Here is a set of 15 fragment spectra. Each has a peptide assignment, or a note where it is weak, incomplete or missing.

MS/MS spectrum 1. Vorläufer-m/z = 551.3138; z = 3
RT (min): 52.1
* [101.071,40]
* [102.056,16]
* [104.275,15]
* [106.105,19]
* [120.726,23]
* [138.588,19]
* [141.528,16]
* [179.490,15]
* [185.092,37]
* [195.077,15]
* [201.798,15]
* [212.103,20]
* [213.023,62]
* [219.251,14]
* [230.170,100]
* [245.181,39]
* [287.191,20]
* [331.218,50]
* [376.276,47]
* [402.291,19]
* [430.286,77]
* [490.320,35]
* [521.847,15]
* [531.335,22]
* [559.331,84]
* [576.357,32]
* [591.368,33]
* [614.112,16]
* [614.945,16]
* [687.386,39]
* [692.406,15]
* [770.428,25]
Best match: [TMT6plex]-TVEQTATTTNK[TMT6plex]
ID confidence: 99%
Close rivals: none found
PTMs: a TMT 6/10/11-plex tag on the N-terminus and a TMT 6/10/11-plex tag on K11
Formula: C64[13C]8H124N16[15N]2O25
Theoretical neutral mass: 1650.9194 Da
Protein match: U2 small nuclear ribonucleoprotein B'' (SNRPB2, P08579)
Location: 112-122
Precursor neutral mass: 1650.920 Da
Order not shown by the fragments: T5-T7
Peak identities: y1 = 376.276; y2 = 490.320; y3 = 591.368; y4 = 692.406; b1 = 331.218; b2 = 430.286; b3 = 559.331; b4 = 687.386; b5-H2O = 770.428; a2 = 402.291; a3 = 531.335; immonium Q = 101.071; immonium E = 102.056; tag ion = 230.170

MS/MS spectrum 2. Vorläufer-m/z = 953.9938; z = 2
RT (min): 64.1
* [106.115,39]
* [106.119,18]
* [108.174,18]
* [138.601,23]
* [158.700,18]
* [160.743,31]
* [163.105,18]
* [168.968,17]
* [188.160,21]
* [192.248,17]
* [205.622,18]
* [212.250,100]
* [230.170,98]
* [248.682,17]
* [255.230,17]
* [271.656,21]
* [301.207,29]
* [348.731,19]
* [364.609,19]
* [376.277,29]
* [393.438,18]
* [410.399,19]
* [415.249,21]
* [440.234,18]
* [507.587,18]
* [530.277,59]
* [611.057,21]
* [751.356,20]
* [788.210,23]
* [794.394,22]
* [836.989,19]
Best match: [TMT6plex]-ANDYTTEYSASVK[TMT6plex]
ID confidence: 90%
Close rivals: none found
PTMs: a TMT 6/10/11-plex tag on the N-terminus and a TMT 6/10/11-plex tag on K13
Formula: C78[13C]8H133N17[15N]2O29
Theoretical neutral mass: 1905.9726 Da
Precursor neutral mass: 1905.973 Da
Order not shown by the fragments: Y4-T5, T6-V12
Peak identities: y1 = 376.277; b1 = 301.207; b2 = 415.249; b3 = 530.277; b5 = 794.394; tag ion = 230.170

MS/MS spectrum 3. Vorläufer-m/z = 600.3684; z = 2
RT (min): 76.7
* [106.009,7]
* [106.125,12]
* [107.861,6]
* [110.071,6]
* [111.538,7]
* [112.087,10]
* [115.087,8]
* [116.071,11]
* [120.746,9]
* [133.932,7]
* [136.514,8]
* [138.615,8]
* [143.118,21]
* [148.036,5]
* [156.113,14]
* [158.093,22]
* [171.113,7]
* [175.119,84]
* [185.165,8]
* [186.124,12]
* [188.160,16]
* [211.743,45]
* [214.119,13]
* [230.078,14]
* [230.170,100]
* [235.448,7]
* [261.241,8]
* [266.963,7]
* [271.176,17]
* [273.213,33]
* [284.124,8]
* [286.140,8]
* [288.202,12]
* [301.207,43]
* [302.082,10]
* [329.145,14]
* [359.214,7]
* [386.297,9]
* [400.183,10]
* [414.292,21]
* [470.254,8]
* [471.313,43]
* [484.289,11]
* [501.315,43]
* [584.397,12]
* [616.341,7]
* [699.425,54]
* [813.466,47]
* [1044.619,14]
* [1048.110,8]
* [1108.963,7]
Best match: [TMT6plex]-ALGIDNVLR
ID confidence: 99%
Close rivals: none found
PTMs: a TMT 6/10/11-plex tag on the N-terminus
Formula: C50[13C]4H95N14[15N]O15
Theoretical neutral mass: 1198.7237 Da
Protein match: Probable ATP-dependent RNA helicase DHX35 (DHX35, Q9H5Z1)
Location: 436-444
Precursor neutral mass: 1198.722 Da
Order not shown by the fragments: none
Peak identities: y1 = 175.119; y2 = 288.202; y4 = 501.315; y5 = 616.341; b1 = 301.207; b2 = 414.292; b3 = 471.313; b4 = 584.397; b5 = 699.425; b6 = 813.466; y1-NH3 = 158.093; y2-NH3 = 271.176; y4-NH3 = 484.289; a1 = 273.213; a2 = 386.297; LG-CO internal = 143.118; LG internal = 171.113; NV-CO internal = 186.124; NV internal = 214.119; DN internal = 230.078; GID internal = 286.140; DNV internal = 329.145; GIDN internal = 400.183; immonium R-NH3 = 112.087; tag ion = 230.170

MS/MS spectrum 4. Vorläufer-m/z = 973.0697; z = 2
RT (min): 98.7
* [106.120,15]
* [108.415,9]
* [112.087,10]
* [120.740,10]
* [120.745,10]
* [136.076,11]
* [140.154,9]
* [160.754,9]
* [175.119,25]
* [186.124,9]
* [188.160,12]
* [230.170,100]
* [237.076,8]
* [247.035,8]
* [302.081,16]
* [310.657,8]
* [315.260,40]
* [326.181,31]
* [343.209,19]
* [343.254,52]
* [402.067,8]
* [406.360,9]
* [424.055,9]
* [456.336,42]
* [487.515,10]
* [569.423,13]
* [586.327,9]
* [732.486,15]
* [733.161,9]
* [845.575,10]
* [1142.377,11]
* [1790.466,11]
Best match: [TMT6plex]-LLIYLASNLESGVPAR
ID confidence: 99%
Close rivals: none found
PTMs: a TMT 6/10/11-plex tag on the N-terminus
Formula: C86[13C]4H150N21[15N]O25
Theoretical neutral mass: 1944.1247 Da
Precursor neutral mass: 1944.125 Da
Order not shown by the fragments: A6-E10, S11-V13, P14-A15
Peak identities: y1 = 175.119; y3 = 343.209; y6 = 586.327; b1 = 343.254; b2 = 456.336; b3 = 569.423; b4 = 732.486; b5 = 845.575; y3-NH3 = 326.181; a1 = 315.260; immonium R-NH3 = 112.087; immonium Y = 136.076; tag ion = 230.170

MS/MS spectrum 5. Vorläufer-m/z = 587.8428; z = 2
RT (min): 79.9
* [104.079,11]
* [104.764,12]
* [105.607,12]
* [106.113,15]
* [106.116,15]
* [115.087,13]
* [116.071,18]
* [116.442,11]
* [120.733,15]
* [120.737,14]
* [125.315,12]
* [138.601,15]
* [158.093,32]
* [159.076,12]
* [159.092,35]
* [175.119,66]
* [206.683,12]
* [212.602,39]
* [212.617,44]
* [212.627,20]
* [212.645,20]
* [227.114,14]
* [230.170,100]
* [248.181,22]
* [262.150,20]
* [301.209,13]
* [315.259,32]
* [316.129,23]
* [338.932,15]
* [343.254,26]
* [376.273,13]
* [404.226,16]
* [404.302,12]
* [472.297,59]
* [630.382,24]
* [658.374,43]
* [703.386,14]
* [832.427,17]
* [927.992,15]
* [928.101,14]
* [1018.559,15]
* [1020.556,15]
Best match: [TMT6plex]-LEWIAASR
ID confidence: 99%
Close rivals: none found
PTMs: a TMT 6/10/11-plex tag on the N-terminus
Formula: C51[13C]4H88N13[15N]O14
Theoretical neutral mass: 1173.6709 Da
Precursor neutral mass: 1173.671 Da
Order not shown by the fragments: none
Peak identities: y1 = 175.119; y2 = 262.150; y4 = 404.226; y6 = 703.386; y7 = 832.427; b1 = 343.254; b2 = 472.297; b3 = 658.374; y1-NH3 = 158.093; a1 = 315.259; a3 = 630.382; immonium W = 159.092; tag ion = 230.170

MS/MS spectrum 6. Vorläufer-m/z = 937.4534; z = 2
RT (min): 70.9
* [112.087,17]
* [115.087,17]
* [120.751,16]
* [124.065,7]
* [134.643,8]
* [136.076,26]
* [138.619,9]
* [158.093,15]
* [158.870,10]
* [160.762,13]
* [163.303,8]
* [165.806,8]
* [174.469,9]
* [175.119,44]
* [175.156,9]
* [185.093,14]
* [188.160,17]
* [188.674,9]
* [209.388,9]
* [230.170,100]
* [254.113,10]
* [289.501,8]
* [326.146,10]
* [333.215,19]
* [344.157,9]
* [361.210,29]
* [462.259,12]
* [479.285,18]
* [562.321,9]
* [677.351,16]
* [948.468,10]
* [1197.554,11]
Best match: [TMT6plex]-MTQSPSSMYASLGER
ID confidence: 90%
Close rivals: none found
PTMs: a TMT 6/10/11-plex tag on the N-terminus
Formula: C75[13C]4H129N20[15N]O27S2
Theoretical neutral mass: 1872.8913 Da
Precursor neutral mass: 1872.892 Da
Order not shown by the fragments: Q3-S4, P5-S7, M8-E14
Peak identities: y1 = 175.119; y11 = 1197.554; b1 = 361.210; b2 = 462.259; b4 = 677.351; b7 = 948.468; y1-NH3 = 158.093; y3-NH3 = 344.157; a1 = 333.215; a3 = 562.321; immonium R-NH3 = 112.087; immonium Y = 136.076; tag ion = 230.170

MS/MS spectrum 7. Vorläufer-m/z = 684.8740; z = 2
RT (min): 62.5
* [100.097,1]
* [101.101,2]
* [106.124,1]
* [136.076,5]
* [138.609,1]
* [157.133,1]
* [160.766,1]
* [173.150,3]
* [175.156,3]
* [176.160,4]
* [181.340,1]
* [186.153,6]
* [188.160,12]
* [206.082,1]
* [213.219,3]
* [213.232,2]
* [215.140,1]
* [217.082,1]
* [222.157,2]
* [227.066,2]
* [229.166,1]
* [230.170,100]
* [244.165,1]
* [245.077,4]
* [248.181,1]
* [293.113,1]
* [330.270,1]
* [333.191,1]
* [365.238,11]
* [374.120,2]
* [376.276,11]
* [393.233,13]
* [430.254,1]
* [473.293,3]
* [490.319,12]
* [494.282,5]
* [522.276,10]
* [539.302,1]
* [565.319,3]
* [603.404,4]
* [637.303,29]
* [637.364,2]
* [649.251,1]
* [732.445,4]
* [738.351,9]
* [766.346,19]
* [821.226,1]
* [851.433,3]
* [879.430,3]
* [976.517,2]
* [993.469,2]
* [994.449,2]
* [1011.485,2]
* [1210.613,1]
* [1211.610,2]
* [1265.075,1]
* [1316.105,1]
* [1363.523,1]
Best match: [TMT6plex]-YEDEINK[TMT6plex]
ID confidence: 99%
Close rivals: none found
PTMs: a TMT 6/10/11-plex tag on the N-terminus and a TMT 6/10/11-plex tag on K7
Formula: C55[13C]8H99N11[15N]2O20
Theoretical neutral mass: 1367.7338 Da
Precursor neutral mass: 1367.733 Da
Order not shown by the fragments: none
Peak identities: y1 = 376.276; y2 = 490.319; y3 = 603.404; y4 = 732.445; y6 = 976.517; b1 = 393.233; b2 = 522.276; b3 = 637.303; b4 = 766.346; b5 = 879.430; b6 = 993.469; y2-NH3 = 473.293; a1 = 365.238; a2 = 494.282; a4 = 738.351; a5 = 851.433; ED-CO internal = 217.082; ED-H2O internal = 227.066; ED internal = 245.077; EDE internal = 374.120; immonium Y = 136.076; tag ion = 230.170

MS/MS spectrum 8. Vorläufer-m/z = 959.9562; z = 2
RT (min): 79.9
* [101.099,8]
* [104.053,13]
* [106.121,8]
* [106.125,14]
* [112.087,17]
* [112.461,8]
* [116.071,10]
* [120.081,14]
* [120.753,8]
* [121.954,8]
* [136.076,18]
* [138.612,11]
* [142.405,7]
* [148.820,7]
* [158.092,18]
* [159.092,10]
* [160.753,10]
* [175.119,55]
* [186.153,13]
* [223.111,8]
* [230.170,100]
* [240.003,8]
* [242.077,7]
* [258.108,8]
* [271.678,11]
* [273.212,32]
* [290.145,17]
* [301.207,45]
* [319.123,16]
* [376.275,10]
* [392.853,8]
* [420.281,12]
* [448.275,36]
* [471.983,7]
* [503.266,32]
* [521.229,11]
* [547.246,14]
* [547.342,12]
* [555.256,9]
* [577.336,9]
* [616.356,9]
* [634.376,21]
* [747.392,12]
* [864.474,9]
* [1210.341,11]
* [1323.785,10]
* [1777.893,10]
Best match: [TMT6plex]-AFVSMVYSEEGAEDR
ID confidence: 99%
Close rivals: none found
PTMs: a TMT 6/10/11-plex tag on the N-terminus
Formula: C80[13C]4H128N19[15N]O29S
Theoretical neutral mass: 1917.8981 Da
Protein match: Structural maintenance of chromosomes protein 1A (SMC1A, Q14683)
Location: 78-92
Precursor neutral mass: 1917.898 Da
Order not shown by the fragments: M5-E10, G11-E13
Peak identities: y1 = 175.119; y2 = 290.145; y5 = 547.246; b1 = 301.207; b2 = 448.275; b3 = 547.342; b4 = 634.376; y1-NH3 = 158.092; a1 = 273.212; a2 = 420.281; EGA internal = 258.108; immonium M = 104.053; immonium R-NH3 = 112.087; immonium F = 120.081; immonium Y = 136.076; tag ion = 230.170

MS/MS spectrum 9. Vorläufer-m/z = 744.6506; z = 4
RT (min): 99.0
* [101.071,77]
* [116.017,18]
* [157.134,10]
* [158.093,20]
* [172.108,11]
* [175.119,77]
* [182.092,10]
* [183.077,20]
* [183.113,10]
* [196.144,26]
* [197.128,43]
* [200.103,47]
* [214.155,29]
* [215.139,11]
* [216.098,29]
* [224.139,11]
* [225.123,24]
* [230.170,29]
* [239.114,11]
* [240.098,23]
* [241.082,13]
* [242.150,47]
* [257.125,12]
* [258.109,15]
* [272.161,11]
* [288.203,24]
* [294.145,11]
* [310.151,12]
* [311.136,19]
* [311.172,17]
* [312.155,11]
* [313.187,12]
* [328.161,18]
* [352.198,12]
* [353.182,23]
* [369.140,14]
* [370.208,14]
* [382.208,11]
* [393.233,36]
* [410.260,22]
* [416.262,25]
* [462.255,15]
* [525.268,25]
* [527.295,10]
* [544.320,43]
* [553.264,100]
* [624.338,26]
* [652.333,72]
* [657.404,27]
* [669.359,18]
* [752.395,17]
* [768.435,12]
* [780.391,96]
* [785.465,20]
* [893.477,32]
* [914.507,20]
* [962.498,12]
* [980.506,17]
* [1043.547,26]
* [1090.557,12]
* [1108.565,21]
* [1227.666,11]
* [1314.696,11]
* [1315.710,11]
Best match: [TMT6plex]-YC[Carbamidomethyl]VQLSQIQAQISALEEQLQQIR
ID confidence: 99%
Close rivals: none found
PTMs: a TMT 6/10/11-plex tag on the N-terminus and carbamidomethylation on C2
Formula: C126[13C]4H216N35[15N]O41S
Theoretical neutral mass: 2974.5749 Da
Protein match: Keratin, type I cytoskeletal 10 (KRT10, P13645)
Location: 400-422
Precursor neutral mass: 2974.573 Da
Order not shown by the fragments: I8-I12, A14-L15
Peak identities: y1 = 175.119; y2 = 288.203; y3 = 416.262; y4 = 544.320; y5 = 657.404; y6 = 785.465; y7 = 914.507; y8 = 1043.547; y10 = 1227.666; y11 = 1314.696; b1 = 393.233; b2 = 553.264; b3 = 652.333; b4 = 780.391; b5 = 893.477; b6 = 980.506; b7 = 1108.565; y1-NH3 = 158.093; y4-NH3 = 527.295; y6-NH3 = 768.435; b6-H2O = 962.498; b7-H2O = 1090.557; a2 = 525.268; a3 = 624.338; a4 = 752.395; QA-CO internal = 172.108; QA internal = 200.103; QL-CO internal = 214.155; SQ internal = 216.098; EQ-H2O internal = 240.098; QL internal = 242.150; QQ internal = 257.125; EQ internal = 258.109; ISA internal = 272.161; IQA internal = 313.187; QAQ internal = 328.161; QIQ internal = 370.208; immonium Q = 101.071; tag ion = 230.170; y11 isotope = 1315.710

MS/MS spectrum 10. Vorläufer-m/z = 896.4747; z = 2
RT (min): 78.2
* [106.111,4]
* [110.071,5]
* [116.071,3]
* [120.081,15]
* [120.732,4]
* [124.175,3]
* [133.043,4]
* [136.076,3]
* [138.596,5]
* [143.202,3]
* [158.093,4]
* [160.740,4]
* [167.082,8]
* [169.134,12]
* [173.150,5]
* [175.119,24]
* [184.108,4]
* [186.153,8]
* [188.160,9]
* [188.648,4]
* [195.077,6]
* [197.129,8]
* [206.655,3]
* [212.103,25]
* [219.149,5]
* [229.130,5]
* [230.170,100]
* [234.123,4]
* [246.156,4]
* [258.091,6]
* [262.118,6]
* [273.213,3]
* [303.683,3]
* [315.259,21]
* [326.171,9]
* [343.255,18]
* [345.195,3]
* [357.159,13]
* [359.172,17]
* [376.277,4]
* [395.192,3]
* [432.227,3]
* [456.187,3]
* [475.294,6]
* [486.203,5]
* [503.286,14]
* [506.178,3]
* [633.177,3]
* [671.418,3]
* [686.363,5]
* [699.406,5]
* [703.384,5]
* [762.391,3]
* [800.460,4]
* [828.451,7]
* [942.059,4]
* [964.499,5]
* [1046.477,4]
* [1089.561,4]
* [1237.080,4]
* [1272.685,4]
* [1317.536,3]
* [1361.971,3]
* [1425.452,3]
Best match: [TMT6plex]-IC[Carbamidomethyl]PVEFNPNFVAR
ID confidence: 99%
Close rivals: none found
PTMs: a TMT 6/10/11-plex tag on the N-terminus and carbamidomethylation on C2
Formula: C79[13C]4H127N20[15N]O21S
Theoretical neutral mass: 1790.9341 Da
Protein match: Multifunctional methyltransferase subunit TRM112-like protein (TRMT112, Q9UI30)
Location: 32-44
Precursor neutral mass: 1790.935 Da
Order not shown by the fragments: P3-V4, F6-N7, P8-V11
Peak identities: y1 = 175.119; y2 = 246.156; y6 = 703.384; y8 = 964.499; b1 = 343.255; b2 = 503.286; b4 = 699.406; b5 = 828.451; b7 = 1089.561; y1-NH3 = 158.093; y2-NH3 = 229.130; y6-NH3 = 686.363; a1 = 315.259; a2 = 475.294; PVE internal = 326.171; C[Carbamidomethyl]PV internal = 357.159; FNP internal = 359.172; NFVA internal = 432.227; C[Carbamidomethyl]PVE internal = 486.203; immonium F = 120.081; immonium C(cam) = 133.043; tag ion = 230.170

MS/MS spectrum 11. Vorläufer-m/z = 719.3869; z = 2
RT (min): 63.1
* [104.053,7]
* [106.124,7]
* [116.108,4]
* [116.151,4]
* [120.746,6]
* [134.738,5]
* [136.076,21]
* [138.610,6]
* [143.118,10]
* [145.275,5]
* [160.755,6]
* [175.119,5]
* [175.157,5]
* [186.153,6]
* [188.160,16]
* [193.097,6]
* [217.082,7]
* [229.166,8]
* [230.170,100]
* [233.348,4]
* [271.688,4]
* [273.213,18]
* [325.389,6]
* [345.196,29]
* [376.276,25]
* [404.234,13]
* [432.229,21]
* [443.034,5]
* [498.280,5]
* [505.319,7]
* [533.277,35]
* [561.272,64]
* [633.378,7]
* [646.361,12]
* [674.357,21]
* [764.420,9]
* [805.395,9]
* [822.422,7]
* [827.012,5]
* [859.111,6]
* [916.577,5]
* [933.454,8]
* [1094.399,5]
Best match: [TMT6plex]-DSEIMQEK[TMT6plex]
ID confidence: 99%
Close rivals: none found
PTMs: a TMT 6/10/11-plex tag on the N-terminus and a TMT 6/10/11-plex tag on K8
Formula: C55[13C]8H106N12[15N]2O21S
Theoretical neutral mass: 1436.7587 Da
Protein match: Isoform Short of Small EDRK-rich factor 1 (SERF1A, O75920-2)
Location: 40-47
Precursor neutral mass: 1436.759 Da
Order not shown by the fragments: none
Peak identities: y1 = 376.276; y2 = 505.319; y3 = 633.378; y4 = 764.420; b1 = 345.196; b2 = 432.229; b3 = 561.272; b4 = 674.357; b5 = 805.395; b6 = 933.454; a2 = 404.234; a3 = 533.277; a4 = 646.361; SE internal = 217.082; immonium M = 104.053; tag ion = 230.170

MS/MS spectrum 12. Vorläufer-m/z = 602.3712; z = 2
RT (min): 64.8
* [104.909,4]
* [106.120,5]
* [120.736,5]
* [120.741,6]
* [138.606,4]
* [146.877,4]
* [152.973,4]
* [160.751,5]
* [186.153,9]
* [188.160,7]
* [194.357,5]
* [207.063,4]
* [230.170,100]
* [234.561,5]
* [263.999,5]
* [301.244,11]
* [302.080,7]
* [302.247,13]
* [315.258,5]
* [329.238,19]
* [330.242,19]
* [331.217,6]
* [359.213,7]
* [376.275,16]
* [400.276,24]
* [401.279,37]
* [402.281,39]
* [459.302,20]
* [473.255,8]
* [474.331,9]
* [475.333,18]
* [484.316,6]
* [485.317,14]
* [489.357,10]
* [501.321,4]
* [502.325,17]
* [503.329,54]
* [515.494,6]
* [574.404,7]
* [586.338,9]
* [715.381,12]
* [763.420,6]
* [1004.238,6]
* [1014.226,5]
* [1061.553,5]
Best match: [TMT6plex]-VADEALK[TMT6plex]
ID confidence: 25%
Close rivals: something else (confidence 75%)
Precursor neutral mass: 1202.728 Da
Peak identities: y1 = 376.275; y2 = 489.357; b1 = 329.238; b2 = 400.276; b5 = 715.381; a1 = 301.244; tag ion = 230.170

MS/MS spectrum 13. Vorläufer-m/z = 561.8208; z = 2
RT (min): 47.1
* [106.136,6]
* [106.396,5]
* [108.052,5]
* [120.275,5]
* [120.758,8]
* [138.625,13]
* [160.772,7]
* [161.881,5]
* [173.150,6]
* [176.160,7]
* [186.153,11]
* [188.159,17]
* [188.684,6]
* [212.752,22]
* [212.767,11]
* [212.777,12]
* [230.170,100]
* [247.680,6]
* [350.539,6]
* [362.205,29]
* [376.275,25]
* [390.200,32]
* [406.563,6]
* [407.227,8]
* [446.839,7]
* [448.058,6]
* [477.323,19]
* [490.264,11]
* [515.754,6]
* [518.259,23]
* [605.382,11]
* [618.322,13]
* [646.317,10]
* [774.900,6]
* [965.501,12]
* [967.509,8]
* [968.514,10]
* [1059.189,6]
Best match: unidentified
Precursor neutral mass: 1121.627 Da

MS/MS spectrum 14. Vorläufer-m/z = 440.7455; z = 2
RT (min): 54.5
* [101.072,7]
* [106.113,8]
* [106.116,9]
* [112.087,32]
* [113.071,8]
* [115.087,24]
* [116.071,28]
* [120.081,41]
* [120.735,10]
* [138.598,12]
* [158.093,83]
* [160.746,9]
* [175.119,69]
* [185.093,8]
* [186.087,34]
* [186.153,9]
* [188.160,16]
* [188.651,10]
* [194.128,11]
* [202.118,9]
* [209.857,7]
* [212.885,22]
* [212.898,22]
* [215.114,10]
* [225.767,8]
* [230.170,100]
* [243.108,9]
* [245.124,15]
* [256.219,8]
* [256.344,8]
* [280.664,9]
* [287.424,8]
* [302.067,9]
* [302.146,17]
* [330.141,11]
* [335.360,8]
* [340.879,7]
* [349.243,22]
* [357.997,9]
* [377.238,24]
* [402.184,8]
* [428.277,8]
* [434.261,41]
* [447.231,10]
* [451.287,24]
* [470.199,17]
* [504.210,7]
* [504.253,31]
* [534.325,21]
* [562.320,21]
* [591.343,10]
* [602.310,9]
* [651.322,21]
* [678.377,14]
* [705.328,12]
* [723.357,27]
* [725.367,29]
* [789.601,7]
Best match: none found
Precursor neutral mass: 879.476 Da

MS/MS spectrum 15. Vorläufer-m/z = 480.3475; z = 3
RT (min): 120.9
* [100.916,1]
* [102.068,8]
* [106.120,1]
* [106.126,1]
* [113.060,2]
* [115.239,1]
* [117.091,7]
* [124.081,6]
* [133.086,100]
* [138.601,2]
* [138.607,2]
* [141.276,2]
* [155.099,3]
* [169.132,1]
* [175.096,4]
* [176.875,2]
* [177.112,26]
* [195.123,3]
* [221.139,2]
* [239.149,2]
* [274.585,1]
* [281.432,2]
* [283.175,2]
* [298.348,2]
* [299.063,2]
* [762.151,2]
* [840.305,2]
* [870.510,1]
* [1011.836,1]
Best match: no reliable match
Precursor neutral mass: 1438.021 Da

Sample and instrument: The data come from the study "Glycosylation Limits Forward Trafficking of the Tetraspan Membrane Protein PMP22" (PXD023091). Sampled organism(s): Homo sapiens. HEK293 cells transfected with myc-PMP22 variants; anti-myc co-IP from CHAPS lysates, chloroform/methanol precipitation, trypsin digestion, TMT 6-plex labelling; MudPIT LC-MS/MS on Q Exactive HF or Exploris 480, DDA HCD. Experimental condition: strain: HEK293; material: cell lysate; treatment: anti-myc co-immunoprecipitation (PMP22 bait); extract: anti-myc immunoprecipitate; method: TMT 6-plex, MudPIT LC-MS/MS. Enzymatic digestion was performed using trypsin. Fragmentation was done with HCD.